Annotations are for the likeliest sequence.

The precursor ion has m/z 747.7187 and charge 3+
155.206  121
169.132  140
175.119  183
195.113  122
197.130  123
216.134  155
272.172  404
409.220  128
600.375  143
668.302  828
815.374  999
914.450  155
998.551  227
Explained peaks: y1 175.12 | b2 216.13 | y3 409.22 | b6 600.38 | y6 668.30 | y7 815.37 | y8 914.45 | b10 998.55
Candidate sequences:
1. SKLTGIAPTEITDVFGSDAYR - fairly high, 90%
Theoretical neutral mass: 2240.1325 Da
Explained intensity: 76%
Cleavages seen: 8 of 20
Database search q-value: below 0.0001
Precursor neutral mass: 2240.134 Da
Residues whose order the peaks leave open: S1-K2, L3-I6, A7-E10, I11-D13, G16-D18, A19-Y20

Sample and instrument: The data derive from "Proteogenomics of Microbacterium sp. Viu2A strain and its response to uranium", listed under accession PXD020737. Sample source (organism): Microbacterium sp. Recorded for this sample: strain: Viu2A. Proteolytic enzyme: trypsin. MS used: Q Exactive HF.